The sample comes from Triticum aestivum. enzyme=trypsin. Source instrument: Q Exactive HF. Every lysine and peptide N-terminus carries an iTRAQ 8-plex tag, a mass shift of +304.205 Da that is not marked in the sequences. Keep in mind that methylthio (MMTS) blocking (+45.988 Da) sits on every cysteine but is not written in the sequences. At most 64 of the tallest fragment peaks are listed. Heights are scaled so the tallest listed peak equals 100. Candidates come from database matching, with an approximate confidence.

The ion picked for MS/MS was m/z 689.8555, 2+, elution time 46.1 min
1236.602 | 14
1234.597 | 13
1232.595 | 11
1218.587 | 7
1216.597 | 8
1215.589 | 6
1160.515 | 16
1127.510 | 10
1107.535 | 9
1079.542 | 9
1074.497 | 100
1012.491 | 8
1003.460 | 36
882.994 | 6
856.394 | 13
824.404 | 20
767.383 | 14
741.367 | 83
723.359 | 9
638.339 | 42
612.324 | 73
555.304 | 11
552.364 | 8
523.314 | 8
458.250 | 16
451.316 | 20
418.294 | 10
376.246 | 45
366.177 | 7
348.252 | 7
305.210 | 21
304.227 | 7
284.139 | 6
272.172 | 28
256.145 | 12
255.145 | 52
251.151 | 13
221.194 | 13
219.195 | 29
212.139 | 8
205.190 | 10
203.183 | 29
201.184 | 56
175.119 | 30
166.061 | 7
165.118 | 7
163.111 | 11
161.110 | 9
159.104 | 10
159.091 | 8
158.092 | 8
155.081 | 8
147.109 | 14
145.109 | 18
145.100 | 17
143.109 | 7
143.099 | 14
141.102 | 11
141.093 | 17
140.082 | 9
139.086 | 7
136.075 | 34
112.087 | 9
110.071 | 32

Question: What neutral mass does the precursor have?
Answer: Subtract 1.00728 from the m/z and multiply the result by 2: 1377.696 Da.

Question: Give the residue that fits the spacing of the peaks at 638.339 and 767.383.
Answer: Gap 129.044: glutamate (E), residue mass 129.043.

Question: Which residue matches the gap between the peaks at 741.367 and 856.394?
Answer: The residue mass of aspartate (D) is 115.027, which matches the gap of 115.027.

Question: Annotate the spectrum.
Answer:
| m/z | ion |
|---|---|
| 112.09 | imm(R-NH3) |
| 155.08 | int GP |
| 158.09 | y1-NH3+ |
| 159.09 | imm(W) |
| 175.12 | y1+ |
| 255.15 | y2-NH3+ |
| 256.15 | int PW-CO |
| 272.17 | y2+ |
| 284.14 | int PW |
| 305.21 | whole tag |
| 348.25 | a1+ |
| 376.25 | b1+ |
| 458.25 | y3+ |
| 523.31 | b2+ |
| 555.30 | y4+ |
| 612.32 | y5+ |
| 638.34 | b3+ |
| 723.36 | y6-H2O+ |
| 741.37 | y6+ |
| 767.38 | b4+ |
| 824.40 | b5+ |
| 856.39 | y7+ |
| 1003.46 | y8+ |
| 1079.54 | a7+ |
| 1107.54 | b7+ |

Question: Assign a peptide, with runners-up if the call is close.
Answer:
* AFDEGPWPR (very high, 99%)

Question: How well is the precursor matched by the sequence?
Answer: The m/z should be 689.8565 in theory, so the error is -1.4 ppm.